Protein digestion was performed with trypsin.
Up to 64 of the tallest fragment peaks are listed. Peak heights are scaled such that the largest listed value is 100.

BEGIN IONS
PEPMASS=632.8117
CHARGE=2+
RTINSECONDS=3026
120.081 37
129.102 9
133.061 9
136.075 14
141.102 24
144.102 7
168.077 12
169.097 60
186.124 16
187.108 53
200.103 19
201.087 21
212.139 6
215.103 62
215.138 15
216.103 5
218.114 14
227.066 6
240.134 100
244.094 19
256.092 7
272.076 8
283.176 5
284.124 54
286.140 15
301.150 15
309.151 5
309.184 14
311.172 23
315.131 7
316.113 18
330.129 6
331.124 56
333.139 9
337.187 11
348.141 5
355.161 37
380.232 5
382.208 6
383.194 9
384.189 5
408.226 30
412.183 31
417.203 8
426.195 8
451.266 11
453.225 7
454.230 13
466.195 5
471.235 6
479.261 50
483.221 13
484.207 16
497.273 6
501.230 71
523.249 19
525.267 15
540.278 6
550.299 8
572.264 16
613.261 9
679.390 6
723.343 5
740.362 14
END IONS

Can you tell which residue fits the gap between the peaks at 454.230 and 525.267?
The peaks are 71.037 apart, matching alanine (A) with residue mass 71.037.

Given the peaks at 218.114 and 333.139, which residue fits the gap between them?
The gap equals 115.025 and corresponds to aspartate (D), which has a residue mass of 115.027.

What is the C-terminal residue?
It is alanine (A).

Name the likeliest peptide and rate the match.
DVAPAAPAAPADQA
Estimated confidence: 0.99

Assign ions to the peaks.
240.134 internal-APA
501.230 y5
215.103 b2
284.124 internal-PAD
187.108 a2
479.261 internal-PAAPAA
355.161 internal-APAD
412.183 internal-PADQ
408.226 internal-PAAPA
311.172 internal-APAA
201.087 y2-NH3
523.249 internal-PAAPAD
200.103 y2-H2O
316.113 y3-NH3
484.207 y5-NH3
572.264 y6
525.267 b6
286.140 b3
740.362 y8
218.114 y2
483.221 y5-H2O
454.230 b5
337.187 internal-PAAP
383.194 b4
333.139 y3
315.131 y3-H2O
497.273 a6